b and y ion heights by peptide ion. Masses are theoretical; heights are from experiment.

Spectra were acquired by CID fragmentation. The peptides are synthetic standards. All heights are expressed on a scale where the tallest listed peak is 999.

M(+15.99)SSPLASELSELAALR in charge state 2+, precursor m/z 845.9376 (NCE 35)
```
[288.203,71] "y2"
[322.107,71] "b3"
[359.240,214] "y3"
[430.277,190] "y4"
[436.764,24] "y8^2"
[501.285,48] "y9^2"
[532.244,143] "b5"
[543.361,190] "y5"
[580.320,48] "y11^2"
[603.281,190] "b6"
[672.404,262] "y6"
[685.388,476] "y13^2"
[690.313,71] "b7"
[728.904,214] "y14^2"
[759.436,999] "y7"
[772.420,143] "y15^2"
[819.355,166] "b8"
[872.520,285] "y8"
[932.439,166] "b9"
[1001.563,333] "y9"
[1019.471,95] "b10"
[1088.595,880] "y10"
[1148.514,95] "b11"
[1159.632,547] "y11"
[1261.598,119] "b12"
[1272.716,71] "y12"
[1332.635,190] "b13"
[1369.769,904] "y13"
[1403.672,48] "b14"
[1456.801,95] "y14"
[1516.756,143] "b15"
[1543.833,48] "y15"
```

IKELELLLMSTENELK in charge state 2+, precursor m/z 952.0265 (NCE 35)
```
[371.229,90] "b3"
[389.239,30] "y3"
[484.313,80] "b4"
[503.282,140] "y4"
[585.844,20] "b10^2"
[613.356,170] "b5"
[632.325,110] "y5"
[700.889,20] "b12^2"
[710.374,60] "y12^2"
[726.440,370] "b6"
[733.373,340] "y6"
[757.910,20] "b13^2"
[766.916,20] "y13^2"
[820.405,949] "y7"
[822.432,160] "b14^2"
[831.437,10] "y14^2"
[839.524,769] "b7"
[878.974,30] "b15^2"
[895.484,130] "y15^2"
[1064.529,999] "y9"
[1083.648,719] "b9"
[1170.680,210] "b10"
[1177.613,579] "y10"
[1271.728,50] "b11"
[1290.697,380] "y11"
[1400.771,90] "b12"
[1419.740,200] "y12"
[1514.813,40] "b13"
[1532.824,120] "y13"
[1643.856,120] "b14"
[1661.867,160] "y14"
[1756.940,70] "b15"
```

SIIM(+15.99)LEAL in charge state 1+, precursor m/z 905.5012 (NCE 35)
```
[314.207,10] "b3"
[445.266,20] "y4"
[461.243,170] "b4"
[574.327,270] "b5"
[592.301,70] "y5"
[703.370,539] "b6"
[705.385,90] "y6"
[774.407,999] "b7"
```

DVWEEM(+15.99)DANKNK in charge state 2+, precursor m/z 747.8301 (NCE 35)
```
[261.156,107] "y2"
[389.251,36] "y3"
[401.182,107] "b3"
[503.294,107] "y4"
[530.225,143] "b4"
[547.743,71] "y9^2"
[574.331,321] "y5"
[640.782,999] "y10^2"
[659.267,143] "b5"
[689.358,178] "y6"
[690.317,321] "y11^2"
[806.303,36] "b6"
[836.393,214] "y7"
[921.329,71] "b7"
[965.436,321] "y8"
[992.367,71] "b8"
[1094.478,250] "y9"
[1280.558,107] "y10"
[1348.547,71] "b11"
```

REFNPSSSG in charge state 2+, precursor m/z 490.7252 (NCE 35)
```
[163.071,400] "y2"
[250.103,133] "y3"
[322.661,67] "b5^2"
[366.177,200] "b6^2"
[409.693,89] "b7^2"
[433.219,444] "b3"
[434.188,999] "y5"
[453.209,311] "b8^2"
[547.262,910] "b4"
[548.231,333] "y6"
[644.315,44] "b5"
[731.347,510] "b6"
[818.379,754] "b7"
```

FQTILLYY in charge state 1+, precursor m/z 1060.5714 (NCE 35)
```
[345.145,33] "y2"
[377.182,22] "b3"
[458.229,11] "y3"
[490.266,44] "b4"
[571.313,55] "y4"
[603.350,189] "b5"
[684.397,33] "y5"
[716.434,544] "b6"
[785.444,55] "y6"
[879.497,999] "b7"
```

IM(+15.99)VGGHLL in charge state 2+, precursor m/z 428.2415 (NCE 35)
```
[132.102,20] "y1"
[245.186,70] "y2"
[261.127,360] "b2"
[306.152,110] "b6^2"
[360.195,160] "b3"
[362.694,490] "b7^2"
[371.699,220] "y7^2"
[382.245,20] "y3"
[417.217,50] "b4"
[439.266,20] "y4"
[496.288,290] "y5"
[595.356,999] "y6"
[611.297,150] "b6"
[724.381,50] "b7"
[742.392,90] "y7"
```

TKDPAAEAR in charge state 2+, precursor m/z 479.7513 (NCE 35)
```
[175.119,40] "y1"
[230.150,340] "b2"
[246.156,120] "y2"
[345.177,529] "b3"
[365.180,30] "y7^2"
[375.199,30] "y3"
[429.227,70] "y8^2"
[442.230,20] "b4"
[446.236,30] "y4"
[517.273,20] "y5"
[584.304,10] "b6"
[614.326,999] "y6"
[713.346,90] "b7"
[729.353,769] "y7"
[784.384,30] "b8"
```

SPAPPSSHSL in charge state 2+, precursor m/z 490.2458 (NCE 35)
```
[185.092,180] "b2"
[219.134,30] "y2"
[256.129,420] "b3"
[314.158,40] "y6^2"
[353.182,130] "b4"
[362.685,460] "y7^2"
[381.182,40] "b8^2"
[398.203,460] "y8^2"
[424.698,120] "b9^2"
[443.225,10] "y4"
[446.730,120] "y9^2"
[530.257,20] "y5"
[627.310,350] "y6"
[724.362,999] "y7"
[761.358,40] "b8"
[795.400,180] "y8"
```